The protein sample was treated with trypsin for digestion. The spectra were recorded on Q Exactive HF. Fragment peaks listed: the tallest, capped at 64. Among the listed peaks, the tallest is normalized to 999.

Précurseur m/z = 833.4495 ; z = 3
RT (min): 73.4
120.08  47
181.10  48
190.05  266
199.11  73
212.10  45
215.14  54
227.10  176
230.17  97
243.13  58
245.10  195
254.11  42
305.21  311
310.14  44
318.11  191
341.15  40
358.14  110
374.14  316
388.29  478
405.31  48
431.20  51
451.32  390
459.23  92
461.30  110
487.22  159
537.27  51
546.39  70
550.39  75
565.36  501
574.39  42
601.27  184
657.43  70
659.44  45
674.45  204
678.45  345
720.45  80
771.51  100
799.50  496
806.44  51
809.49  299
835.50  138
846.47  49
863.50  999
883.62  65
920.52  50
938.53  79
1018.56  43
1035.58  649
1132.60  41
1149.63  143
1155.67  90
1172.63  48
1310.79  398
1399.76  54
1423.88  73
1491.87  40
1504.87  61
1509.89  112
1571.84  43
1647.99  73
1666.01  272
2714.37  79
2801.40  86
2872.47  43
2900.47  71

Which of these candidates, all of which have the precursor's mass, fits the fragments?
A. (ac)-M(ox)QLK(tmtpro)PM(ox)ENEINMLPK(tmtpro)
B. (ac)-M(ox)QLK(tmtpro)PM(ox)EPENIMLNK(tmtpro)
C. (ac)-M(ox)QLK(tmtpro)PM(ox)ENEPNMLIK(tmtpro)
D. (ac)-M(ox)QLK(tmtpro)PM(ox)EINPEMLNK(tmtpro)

Which one? D, (ac)-M(ox)QLK(tmtpro)PM(ox)EINPEMLNK(tmtpro). A count of matched b and y ions gives 5 for A, 8 for B, 5 for C and 11 for D.

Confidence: very strong, 99%
Assigned peaks:
190.05	b1
199.11	PE-28 internal
212.10	NP internal
215.14	EI-28 internal
227.10	PE internal
243.13	EI internal
245.10	PM(ox) internal
254.11	b2-64
305.21	whole tag
318.11	b2
341.15	NPE internal
358.14	PEM internal
374.14	PM(ox)E internal
431.20	b3
451.32	y1
487.22	PM(ox)EI internal
546.39	LK(tmtpro) internal
565.36	y2
601.27	PM(ox)EIN internal
674.45	QLK(tmtpro) internal
678.45	y3
771.51	QLK(tmtpro)P internal
799.50	b4-64
806.44	K(tmtpro)PM(ox)E internal
809.49	y4
835.50	a4
846.47	b4-17
863.50	b4
920.52	y5-18
938.53	y5
1018.56	y6-17
1035.58	y6
1132.60	y7-17
1149.63	y7
1172.63	b7-64
1399.76	b9-64
1571.84	y11-64